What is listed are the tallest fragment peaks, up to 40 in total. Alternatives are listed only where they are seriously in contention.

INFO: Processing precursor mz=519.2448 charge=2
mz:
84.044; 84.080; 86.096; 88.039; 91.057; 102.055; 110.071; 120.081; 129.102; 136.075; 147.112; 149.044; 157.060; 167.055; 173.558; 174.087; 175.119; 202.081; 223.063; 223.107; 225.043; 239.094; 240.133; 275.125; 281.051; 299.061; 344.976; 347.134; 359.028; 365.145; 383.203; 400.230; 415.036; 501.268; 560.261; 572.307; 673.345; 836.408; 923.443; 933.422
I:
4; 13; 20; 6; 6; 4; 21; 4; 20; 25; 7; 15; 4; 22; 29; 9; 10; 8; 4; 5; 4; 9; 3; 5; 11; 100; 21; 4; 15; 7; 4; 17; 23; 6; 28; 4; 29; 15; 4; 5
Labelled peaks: 84.044 -> imm Q-NH3; 86.096 -> imm L/I; 136.075 -> imm Y; 174.087 -> a2; 175.119 -> y1; 202.081 -> b2; 347.134 -> b3-H2O; 365.145 -> b3; 383.203 -> y3-NH3; 400.230 -> y3; 560.261 -> y4; 673.345 -> y5; 836.408 -> y6; 923.443 -> y7
Proposed sequence: NSYIC(cam)PQR (almost certain)
Share of listed intensity explained: 34% | Measured neutral mass: 1036.475 Da | Order not shown by the fragments: P6-Q7

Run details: Organisms in this study: Escherichia coli and Homo sapiens. Conditions of this sample: material: purified recombinant PKA catalytic subunit; genotype: PKAc W196G; method: nano-LC C18, Orbitrap Fusion, HCD DDA.